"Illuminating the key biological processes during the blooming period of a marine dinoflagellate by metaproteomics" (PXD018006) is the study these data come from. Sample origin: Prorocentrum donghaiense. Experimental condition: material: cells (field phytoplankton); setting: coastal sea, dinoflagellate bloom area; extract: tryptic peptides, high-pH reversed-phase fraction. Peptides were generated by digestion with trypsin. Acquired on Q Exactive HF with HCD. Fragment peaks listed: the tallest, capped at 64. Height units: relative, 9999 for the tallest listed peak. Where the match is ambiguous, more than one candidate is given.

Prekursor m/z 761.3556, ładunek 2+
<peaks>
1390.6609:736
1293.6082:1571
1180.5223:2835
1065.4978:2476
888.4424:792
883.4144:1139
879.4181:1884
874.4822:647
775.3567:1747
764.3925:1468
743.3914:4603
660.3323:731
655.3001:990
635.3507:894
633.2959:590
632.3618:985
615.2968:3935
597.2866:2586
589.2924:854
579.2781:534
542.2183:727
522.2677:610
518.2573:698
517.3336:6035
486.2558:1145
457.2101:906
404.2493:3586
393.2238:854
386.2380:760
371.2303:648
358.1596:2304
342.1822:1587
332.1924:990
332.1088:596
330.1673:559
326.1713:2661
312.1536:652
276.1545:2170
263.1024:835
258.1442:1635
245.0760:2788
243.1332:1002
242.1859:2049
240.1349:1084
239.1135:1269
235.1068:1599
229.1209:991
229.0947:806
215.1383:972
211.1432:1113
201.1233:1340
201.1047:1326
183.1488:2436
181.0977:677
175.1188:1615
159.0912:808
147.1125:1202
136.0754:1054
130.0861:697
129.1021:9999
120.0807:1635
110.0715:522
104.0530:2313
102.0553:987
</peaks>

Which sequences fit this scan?
MPLDWDELEFAR
ID confidence: 99%
Lower-ranked matches: none

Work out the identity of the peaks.
102.0553 imm. E | 104.0530 imm. M | 120.0807 imm. F | 159.0912 imm. W | 175.1188 y1 | 201.1047 a2 | 326.1713 PLD internal | 342.1822 b3 | 358.1596 DEL internal | 393.2238 y3 | 457.2101 b4 | 522.2677 y4 | 635.3507 y5 | 764.3925 y6 | 879.4181 y7 | 1065.4978 y8 | 1180.5223 y9 | 1293.6082 y10 | 1390.6609 y11

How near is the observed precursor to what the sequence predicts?
The theoretical value, m/z 761.3558, yields a relative error of -0.2 ppm.